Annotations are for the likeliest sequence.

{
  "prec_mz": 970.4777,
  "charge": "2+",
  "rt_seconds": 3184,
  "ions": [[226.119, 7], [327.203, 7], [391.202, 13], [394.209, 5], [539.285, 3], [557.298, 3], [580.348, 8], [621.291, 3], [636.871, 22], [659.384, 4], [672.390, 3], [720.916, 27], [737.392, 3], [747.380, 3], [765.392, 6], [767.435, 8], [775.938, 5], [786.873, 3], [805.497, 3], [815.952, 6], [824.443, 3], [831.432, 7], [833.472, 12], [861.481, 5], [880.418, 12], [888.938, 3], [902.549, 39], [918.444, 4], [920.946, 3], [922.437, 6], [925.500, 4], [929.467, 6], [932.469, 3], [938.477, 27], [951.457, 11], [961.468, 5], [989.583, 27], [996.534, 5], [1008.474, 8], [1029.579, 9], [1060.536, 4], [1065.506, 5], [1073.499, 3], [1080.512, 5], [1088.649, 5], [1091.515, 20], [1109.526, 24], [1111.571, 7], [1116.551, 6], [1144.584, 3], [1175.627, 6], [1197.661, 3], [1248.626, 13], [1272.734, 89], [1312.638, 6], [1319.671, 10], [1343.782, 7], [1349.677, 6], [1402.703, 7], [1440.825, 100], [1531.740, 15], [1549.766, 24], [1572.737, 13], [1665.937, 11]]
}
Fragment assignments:
* 327.203 = y3-CH4SO
* 391.202 = y3
* 557.298 = y5-CH4SO
* 621.291 = y5
* 737.392 = a7
* 747.380 = b7-H2O
* 765.392 = b7
* 767.435 = y7-CH4SO
* 831.432 = y7
* 880.418 = b8
* 920.946 = y17++
* 925.500 = y9-CH4SO
* 932.469 = y8
* 938.477 = parent-CH4SO++
* 951.457 = b9
* 961.468 = parent-H2O++
* 996.534 = y10-CH4SO
* 1008.474 = b10
* 1060.536 = y10
* 1091.515 = b11-H2O
* 1109.526 = b11
* 1111.571 = y11-CH4SO
* 1248.626 = y12-CH4SO
* 1312.638 = y12
* 1319.671 = b13
* 1349.677 = y13-CH4SO
* 1402.703 = b14-H2O
* 1531.740 = b15-H2O
* 1549.766 = b15
Candidate: VGIEQTHDAGTPITEPM[Oxidation]K
P(correct): 99%
Other candidates: none in contention
Modified residues: oxidation on M17
Theoretical neutral mass: 1938.9357 Da
Intensity explained: 37%
Cleavages seen: 9 of 17
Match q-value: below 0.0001
Protein: Superoxide dismutase (BN1205_101410, A0A0F7V5R2)
Species: Toxoplasma gondii
Observed mass: 1938.941 Da
Order taken from the database: G2-T6, P12-I13, T14-E15, P16-K18

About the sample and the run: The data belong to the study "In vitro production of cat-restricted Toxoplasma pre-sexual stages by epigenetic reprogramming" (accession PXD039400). Organisms in this study: Homo sapiens and Toxoplasma gondii RH. Conditions of this sample: strain: RH AP2XII-1 mAID / AP2XI-2 mAID; material: infected human foreskin fibroblast cells; genotype: AP2XII-1 and AP2XI-2 conditional double knockdown (auxin-inducible degron); treatment: indole-3-acetic acid (AP2 depletion); time: 48 h; medium: DMEM with 10% fetal bovine serum. Proteins were proteolysed with trypsin. Analysis was carried out on Q Exactive HF.